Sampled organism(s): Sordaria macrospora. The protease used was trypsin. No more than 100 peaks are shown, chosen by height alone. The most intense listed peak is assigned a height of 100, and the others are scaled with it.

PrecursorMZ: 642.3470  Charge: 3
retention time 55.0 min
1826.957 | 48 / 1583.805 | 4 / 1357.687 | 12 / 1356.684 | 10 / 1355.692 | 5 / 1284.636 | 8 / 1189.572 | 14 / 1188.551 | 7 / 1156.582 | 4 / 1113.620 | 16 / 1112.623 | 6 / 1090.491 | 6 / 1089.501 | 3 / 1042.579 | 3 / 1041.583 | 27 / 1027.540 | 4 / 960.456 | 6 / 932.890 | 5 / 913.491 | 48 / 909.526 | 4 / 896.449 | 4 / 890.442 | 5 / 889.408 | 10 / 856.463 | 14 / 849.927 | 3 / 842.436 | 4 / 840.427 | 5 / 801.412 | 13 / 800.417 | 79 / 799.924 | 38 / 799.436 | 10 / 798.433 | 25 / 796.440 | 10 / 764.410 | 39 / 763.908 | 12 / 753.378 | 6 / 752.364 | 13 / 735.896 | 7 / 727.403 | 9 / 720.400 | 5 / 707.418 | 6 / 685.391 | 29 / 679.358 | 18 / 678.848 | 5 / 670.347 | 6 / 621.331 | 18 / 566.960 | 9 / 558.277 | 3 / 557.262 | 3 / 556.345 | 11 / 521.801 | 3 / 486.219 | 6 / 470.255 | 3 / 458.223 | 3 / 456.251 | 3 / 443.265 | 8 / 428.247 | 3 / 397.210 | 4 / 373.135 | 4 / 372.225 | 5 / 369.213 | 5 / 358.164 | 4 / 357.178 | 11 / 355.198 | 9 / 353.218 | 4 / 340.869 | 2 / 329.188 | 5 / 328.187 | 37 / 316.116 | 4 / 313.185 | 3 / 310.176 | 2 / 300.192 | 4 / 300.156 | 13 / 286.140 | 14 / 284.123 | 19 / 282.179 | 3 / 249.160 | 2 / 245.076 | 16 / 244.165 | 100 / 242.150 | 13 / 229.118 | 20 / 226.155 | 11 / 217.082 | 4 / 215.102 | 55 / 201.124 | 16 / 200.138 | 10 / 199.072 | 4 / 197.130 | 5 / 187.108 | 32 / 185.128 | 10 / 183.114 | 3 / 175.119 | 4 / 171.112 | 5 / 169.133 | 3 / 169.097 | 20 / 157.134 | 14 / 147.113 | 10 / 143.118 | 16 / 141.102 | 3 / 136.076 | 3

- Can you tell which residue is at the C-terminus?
  Lysine, written K.

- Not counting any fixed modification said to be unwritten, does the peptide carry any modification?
  Yes, it carries deamidation on N12.

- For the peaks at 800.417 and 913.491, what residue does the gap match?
  The observed gap, 113.074, agrees with the residue mass of leucine or isoleucine (L/I), 113.084.

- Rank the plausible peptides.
  VDLAGIDEAKIN[+0.9840]EIAQPK (99%)

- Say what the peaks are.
  int. GI-CO	143.118
y1	147.113
int. LA-CO	157.134
int. GI	171.112
int. LA	185.128
a2	187.108
int. AK	200.138
int. DL-CO	201.124
b2	215.102
int. DE-CO	217.082
y2-H2O	226.155
int. DL	229.118
int. LAG	242.150
y2	244.165
int. DE	245.076
int. GID	286.140
int. DLA	300.156
a3	300.192
b3-H2O	310.176
int. IAQ	313.185
int. DEA	316.116
b3	328.187
b3 isotope	329.188
y3-NH3	355.198
int. DLAG	357.178
int. IDE	358.164
y3	372.225
a5	428.247
y4	443.265
b5	456.251
y5	556.345
y11^2+	621.331
y12-NH3^2+	670.347
y12^2+	678.848
y6	685.391
y14^2+	763.908
y7	800.417
y8	913.491
y9	1041.583
y9 isotope	1042.579
y10	1112.623
y12	1356.684
y12 isotope	1357.687

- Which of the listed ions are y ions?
  y1, y2, y3, y4, y5, y6, y7, y8, y9, y10, y11, y12 and y14.

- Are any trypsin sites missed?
  1 altogether: after K10.